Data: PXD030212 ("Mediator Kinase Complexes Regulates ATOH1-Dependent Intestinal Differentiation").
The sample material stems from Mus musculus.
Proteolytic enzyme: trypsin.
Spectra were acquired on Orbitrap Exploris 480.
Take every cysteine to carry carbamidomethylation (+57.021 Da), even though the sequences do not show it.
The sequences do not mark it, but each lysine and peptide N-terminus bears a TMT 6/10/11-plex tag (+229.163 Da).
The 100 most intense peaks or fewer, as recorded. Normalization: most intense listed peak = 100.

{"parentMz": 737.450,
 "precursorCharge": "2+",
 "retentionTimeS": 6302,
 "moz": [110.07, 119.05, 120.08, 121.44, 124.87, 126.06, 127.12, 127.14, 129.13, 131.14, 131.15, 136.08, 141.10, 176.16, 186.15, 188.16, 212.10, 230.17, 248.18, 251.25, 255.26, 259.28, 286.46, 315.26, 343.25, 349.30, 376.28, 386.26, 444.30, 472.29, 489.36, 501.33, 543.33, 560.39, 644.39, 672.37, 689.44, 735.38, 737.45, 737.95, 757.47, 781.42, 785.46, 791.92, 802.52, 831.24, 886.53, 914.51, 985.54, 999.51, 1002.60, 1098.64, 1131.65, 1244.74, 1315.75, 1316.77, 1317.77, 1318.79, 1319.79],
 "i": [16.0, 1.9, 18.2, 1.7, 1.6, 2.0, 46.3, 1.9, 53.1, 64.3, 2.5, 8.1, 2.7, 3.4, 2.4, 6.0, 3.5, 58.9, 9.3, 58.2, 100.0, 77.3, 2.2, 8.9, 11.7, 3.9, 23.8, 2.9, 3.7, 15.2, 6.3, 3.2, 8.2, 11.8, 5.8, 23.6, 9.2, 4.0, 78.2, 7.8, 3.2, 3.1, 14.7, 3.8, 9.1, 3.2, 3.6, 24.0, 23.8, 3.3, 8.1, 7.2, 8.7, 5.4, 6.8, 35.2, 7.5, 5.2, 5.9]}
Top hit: LQ[Deamidated]AEIEALK
Match probability: 0.99
Molecular formula: C61[13C]8H118N12[15N]2O20; Calculated monoisotopic mass: 1472.8856 Da; Share of listed intensity explained: 56%; Protein: Keratin, type II cytoskeletal 8 (Krt8, P11679); Measured neutral mass: 1472.885 Da
Peaks accounted for: y1 at 376.28, y2 at 489.36, y3 at 560.39, y4 at 689.44, y5 at 802.52, y7 at 1002.60, y8 at 1131.65, b1 at 343.25, b2 at 472.29, b3 at 543.33, b4 at 672.37, b5 at 785.46, b6 at 914.51, b7 at 985.54, b8 at 1098.64, a1 at 315.26, a2 at 444.30, a5 at 757.47, precursor++ at 737.45, cleaved tag at 230.17, reporter at 127.12, reporter at 127.14, reporter at 129.13, reporter at 131.14, reporter at 131.15, precursor++ iso1 at 737.95